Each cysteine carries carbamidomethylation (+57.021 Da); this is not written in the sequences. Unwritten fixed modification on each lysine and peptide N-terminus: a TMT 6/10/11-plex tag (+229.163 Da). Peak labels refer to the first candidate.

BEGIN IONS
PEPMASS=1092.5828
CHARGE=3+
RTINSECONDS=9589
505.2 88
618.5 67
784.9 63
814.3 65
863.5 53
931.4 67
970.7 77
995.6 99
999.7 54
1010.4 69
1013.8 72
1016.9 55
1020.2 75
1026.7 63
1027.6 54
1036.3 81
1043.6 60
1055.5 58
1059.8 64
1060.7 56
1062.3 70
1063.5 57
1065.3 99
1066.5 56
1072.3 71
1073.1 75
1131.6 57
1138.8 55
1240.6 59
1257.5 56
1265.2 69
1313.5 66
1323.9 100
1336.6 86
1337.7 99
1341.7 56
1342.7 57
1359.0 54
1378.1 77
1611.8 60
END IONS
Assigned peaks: y2 (505.2); y9 (1336.6); b17++ (970.7); y3 (618.5); b14++ (814.3); b8 (1026.7); b11 isotope (1342.7); b11 (1341.7); b15++ (863.5)
Interpretation: VISAALLEDTVGEVVDVNECDLSIEK, 60%
Neutral mass: 3274.727 Da

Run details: Species: Homo sapiens. Conditions of this sample: fraction: 2. Cleaved with trypsin. The mass spectrometer used was Orbitrap Fusion Lumos, with CID as the fragmentation method. Fragment tolerance: 0.5 m/z.